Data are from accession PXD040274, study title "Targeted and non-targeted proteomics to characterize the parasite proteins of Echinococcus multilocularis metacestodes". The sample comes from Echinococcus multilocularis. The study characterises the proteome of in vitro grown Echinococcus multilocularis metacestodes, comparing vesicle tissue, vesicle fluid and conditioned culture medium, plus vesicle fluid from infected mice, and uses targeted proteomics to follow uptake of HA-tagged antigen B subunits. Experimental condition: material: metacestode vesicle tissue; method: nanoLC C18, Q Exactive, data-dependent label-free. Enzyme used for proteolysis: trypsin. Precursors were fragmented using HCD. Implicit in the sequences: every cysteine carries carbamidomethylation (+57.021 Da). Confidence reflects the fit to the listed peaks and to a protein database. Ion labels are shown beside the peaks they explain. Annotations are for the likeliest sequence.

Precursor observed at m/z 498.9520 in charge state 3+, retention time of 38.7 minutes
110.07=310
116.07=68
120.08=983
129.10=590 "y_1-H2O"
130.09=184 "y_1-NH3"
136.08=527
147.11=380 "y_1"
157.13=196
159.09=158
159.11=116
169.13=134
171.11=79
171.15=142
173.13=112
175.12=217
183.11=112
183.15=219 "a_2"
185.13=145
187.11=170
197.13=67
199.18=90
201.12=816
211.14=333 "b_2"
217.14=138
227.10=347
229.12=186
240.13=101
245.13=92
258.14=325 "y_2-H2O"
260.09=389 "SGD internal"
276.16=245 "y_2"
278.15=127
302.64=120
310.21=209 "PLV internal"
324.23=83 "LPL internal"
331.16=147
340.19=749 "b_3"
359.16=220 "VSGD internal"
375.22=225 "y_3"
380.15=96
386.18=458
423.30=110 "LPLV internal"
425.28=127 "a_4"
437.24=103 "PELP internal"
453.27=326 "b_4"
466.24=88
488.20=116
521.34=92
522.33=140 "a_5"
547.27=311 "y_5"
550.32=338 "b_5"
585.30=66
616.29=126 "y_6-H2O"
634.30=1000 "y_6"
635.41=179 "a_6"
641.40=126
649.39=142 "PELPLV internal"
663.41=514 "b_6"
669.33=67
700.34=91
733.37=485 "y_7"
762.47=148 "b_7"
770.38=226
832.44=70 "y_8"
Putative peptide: IPELPLVVSGDVEK (prob. 0.99)
Modifications: none | Formula: C68H115N15O22 | Intensity explained: 54% | Cleavages seen: 11 of 13 | Protein match: Ribosomal protein l4 (EmuJ_000860300, A0A068YFM2) | Species: Echinococcus multilocularis